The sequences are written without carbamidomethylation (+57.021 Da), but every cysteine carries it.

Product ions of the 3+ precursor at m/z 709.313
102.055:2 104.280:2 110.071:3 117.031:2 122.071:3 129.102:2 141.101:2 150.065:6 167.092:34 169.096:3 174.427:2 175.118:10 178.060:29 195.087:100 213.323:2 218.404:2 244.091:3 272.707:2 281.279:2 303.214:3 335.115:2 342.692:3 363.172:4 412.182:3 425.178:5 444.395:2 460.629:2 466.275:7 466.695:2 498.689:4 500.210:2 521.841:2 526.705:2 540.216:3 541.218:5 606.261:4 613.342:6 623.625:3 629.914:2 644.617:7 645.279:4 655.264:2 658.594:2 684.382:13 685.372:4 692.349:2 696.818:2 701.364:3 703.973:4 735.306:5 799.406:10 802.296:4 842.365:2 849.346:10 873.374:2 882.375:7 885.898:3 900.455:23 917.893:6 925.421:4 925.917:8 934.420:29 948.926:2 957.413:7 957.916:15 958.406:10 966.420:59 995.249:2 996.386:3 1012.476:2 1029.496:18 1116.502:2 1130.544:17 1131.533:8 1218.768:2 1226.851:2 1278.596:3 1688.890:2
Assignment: GHPAGGEENM(+15.99)TETDAFYKR
Assignment confidence: confident
Modifications: oxidation on M10; Calculated mass: 2124.9171 Da; Bonds covered: 15 of 18; Protein: Caspase-6 (CASP6, P55212); Protein's organism: Homo sapiens; Measured neutral mass: 2124.917 Da
Peak identities:
y1: 175.118
y2: 303.214
y3: 466.275
y4: 613.342
y5: 684.382
y5^2: 342.692
y6: 799.406
y7: 900.455
y8: 1029.496
y9: 1130.544
y15^2: 882.375
y16^2: 917.893
y17^2: 966.420
y17^3: 644.617
b2: 195.087
b4: 363.172
b7: 606.261
b8: 735.306
b9: 849.346
b9^2: 425.178
b10: 996.386
b10^2: 498.689
y8-NH3: 1012.476
y15-H2O^2: 873.374
y16-CH4SO^2: 885.898
y17-CH4SO^2: 934.420
y17-H2O^2: 957.413
y17-NH3^2: 957.916
b11-H2O^2: 540.216
b13-H2O^2: 655.264
a2: 167.092
int. PA-CO: 141.101
int. PA: 169.096
int. EN: 244.091
int. PAGGE: 412.182
Imm-E: 102.055
Imm-H: 110.071

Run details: This one is from Homo sapiens. The proteins underwent trypsin digestion. MS2 fragmentation method: HCD.